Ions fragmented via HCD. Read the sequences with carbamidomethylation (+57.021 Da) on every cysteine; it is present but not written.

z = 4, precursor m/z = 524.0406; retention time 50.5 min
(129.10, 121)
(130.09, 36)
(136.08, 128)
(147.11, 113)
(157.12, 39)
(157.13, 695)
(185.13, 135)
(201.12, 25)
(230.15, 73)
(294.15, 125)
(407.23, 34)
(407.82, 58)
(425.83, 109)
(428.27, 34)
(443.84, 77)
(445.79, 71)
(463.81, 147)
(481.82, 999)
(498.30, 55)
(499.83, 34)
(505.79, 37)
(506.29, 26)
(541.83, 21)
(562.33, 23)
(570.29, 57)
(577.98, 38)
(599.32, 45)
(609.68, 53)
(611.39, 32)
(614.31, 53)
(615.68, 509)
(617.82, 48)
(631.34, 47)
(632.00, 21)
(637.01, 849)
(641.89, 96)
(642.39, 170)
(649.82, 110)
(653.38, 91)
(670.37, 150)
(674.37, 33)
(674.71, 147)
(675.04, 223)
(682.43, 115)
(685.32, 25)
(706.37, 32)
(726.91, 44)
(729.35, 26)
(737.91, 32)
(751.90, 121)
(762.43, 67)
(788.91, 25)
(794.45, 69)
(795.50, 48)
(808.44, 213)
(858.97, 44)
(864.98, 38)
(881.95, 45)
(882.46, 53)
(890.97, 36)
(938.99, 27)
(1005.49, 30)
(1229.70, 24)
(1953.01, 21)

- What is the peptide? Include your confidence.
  {"AILRLDLAGRDLTDYLM[+15.9949]K": "very strong, 99%"}

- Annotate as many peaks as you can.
  129.10 (y1-H2O); 130.09 (y1-NH3); 136.08 (imm(Y)); 147.11 (y1); 157.13 (a2); 185.13 (b2); 230.15 (y2-CH4SO); 294.15 (y2); 407.23 (y3); 498.30 (int(LRLD)); 570.29 (y4); 599.32 (y15+++); 614.31 (y10++); 617.82 (y11-CH4SO++); 637.01 (y16+++); 649.82 (y11++); 674.37 (y12-CH4SO++); 674.71 (y17+++); 675.04 (y17+++ isotope); 682.43 (b6); 685.32 (y5); 706.37 (y12++); 762.43 (b14++); 795.50 (b7)

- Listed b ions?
  b2, b6, b7 and b14.

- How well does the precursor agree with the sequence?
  -0.8 ppm, based on a calculated m/z of 524.0410.